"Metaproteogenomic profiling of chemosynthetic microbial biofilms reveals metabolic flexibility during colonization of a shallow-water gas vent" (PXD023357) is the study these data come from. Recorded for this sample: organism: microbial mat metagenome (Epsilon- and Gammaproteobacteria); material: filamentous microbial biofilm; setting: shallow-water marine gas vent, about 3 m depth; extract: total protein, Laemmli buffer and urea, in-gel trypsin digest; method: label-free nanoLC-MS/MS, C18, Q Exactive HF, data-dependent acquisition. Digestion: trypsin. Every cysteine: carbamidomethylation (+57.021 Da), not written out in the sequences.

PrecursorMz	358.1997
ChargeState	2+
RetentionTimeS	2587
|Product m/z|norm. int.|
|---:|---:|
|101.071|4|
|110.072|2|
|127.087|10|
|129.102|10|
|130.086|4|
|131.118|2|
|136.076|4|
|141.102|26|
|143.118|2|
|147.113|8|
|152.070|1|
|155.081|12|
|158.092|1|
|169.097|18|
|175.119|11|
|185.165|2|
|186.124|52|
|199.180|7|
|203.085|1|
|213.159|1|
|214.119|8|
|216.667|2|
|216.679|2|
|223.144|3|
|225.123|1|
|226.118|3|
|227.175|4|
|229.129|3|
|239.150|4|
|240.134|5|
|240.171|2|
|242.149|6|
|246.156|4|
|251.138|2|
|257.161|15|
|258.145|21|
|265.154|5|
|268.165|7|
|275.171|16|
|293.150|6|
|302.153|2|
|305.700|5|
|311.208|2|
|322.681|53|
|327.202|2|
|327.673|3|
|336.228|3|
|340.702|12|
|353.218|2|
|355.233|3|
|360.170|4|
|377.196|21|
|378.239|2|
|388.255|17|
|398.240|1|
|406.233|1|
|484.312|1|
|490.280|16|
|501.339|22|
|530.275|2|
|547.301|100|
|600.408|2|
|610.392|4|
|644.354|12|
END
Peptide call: APGIMAR (0.99)
Precursor error: +0.2 ppm; Explained intensity: 52%; Cleavages seen: 6 of 6; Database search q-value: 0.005; Neutral mass: 714.385 Da; Order taken from the database: none
Peak annotations: y5 (547.30) | y6^2+ (322.68) | a2 (141.10) | y3 (377.20) | b2 (169.10) | y4 (490.28) | int PG (155.08) | y6 (644.35) | y1 (175.12) | int PG-CO (127.09) | int PGI (268.17) | y3-NH3 (360.17) | y2 (246.16) | y2-NH3 (229.13) | b3 (226.12) | int GIM (302.15) | y5-NH3 (530.28) | y1-NH3 (158.09) | int MA (203.09)